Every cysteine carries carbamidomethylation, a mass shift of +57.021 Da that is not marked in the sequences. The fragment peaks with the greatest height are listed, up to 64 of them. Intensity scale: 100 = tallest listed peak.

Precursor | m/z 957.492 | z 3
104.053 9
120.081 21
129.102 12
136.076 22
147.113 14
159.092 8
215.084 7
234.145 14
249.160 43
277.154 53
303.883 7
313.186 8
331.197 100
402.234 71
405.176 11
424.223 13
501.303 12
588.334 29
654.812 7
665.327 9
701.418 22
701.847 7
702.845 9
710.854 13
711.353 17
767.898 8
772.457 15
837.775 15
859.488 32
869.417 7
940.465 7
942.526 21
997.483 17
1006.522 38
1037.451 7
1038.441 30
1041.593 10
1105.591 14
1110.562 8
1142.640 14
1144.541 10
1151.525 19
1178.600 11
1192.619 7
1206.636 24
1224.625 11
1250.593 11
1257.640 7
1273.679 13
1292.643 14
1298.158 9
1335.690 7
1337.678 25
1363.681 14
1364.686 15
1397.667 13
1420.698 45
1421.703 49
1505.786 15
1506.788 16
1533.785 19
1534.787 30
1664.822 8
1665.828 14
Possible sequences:
#1 IYFPIRDSWNAGIMTVM[Oxidation]SALSVAPSK [secure]
Mods: oxidation on M17; Molecular formula: C130H204N32O37S2; Calculated mass: 2869.4507 Da; Explained intensity: 81%; Cleavages seen: 19 of 25; Precursor neutral mass: 2869.454 Da; Residues whose order the peaks leave open: I1-Y2, P4-W9
What each peak is: 104.05 (immonium M) | 120.08 (immonium F) | 129.10 (y1-H2O) | 136.08 (immonium Y) | 147.11 (y1) | 159.09 (immonium W) | 234.15 (y2) | 249.16 (a2) | 277.15 (b2) | 313.19 (y3-H2O) | 331.20 (y3) | 402.23 (y4) | 424.22 (b3) | 501.30 (y5) | 588.33 (y6) | 701.42 (y7) | 701.85 (b12-H2O++) | 710.85 (b12++) | 711.35 (b12++ isotope) | 772.46 (y8) | 859.49 (y9) | 942.53 (y10-CH4SO) | 997.48 (b17-H2O++) | 1006.52 (y10) | 1041.59 (y11-CH4SO) | 1105.59 (y11) | 1142.64 (y12-CH4SO) | 1178.60 (b9) | 1206.64 (y12) | 1273.68 (y13-CH4SO) | 1292.64 (b10) | 1335.69 (a11) | 1337.68 (y13) | 1363.68 (b11) | 1364.69 (b11 isotope) | 1420.70 (b12) | 1421.70 (b12 isotope) | 1505.79 (a13) | 1506.79 (a13 isotope) | 1533.79 (b13) | 1534.79 (b13 isotope) | 1664.82 (b14) | 1665.83 (b14 isotope)

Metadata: The sample was taken from Homo sapiens. Sample conditions: material: right atrium biopsy; clinical group: mitral valve regurgitation; fraction: 7. Digestion enzyme: trypsin. Which instrument and fragmentation? Q Exactive and HCD.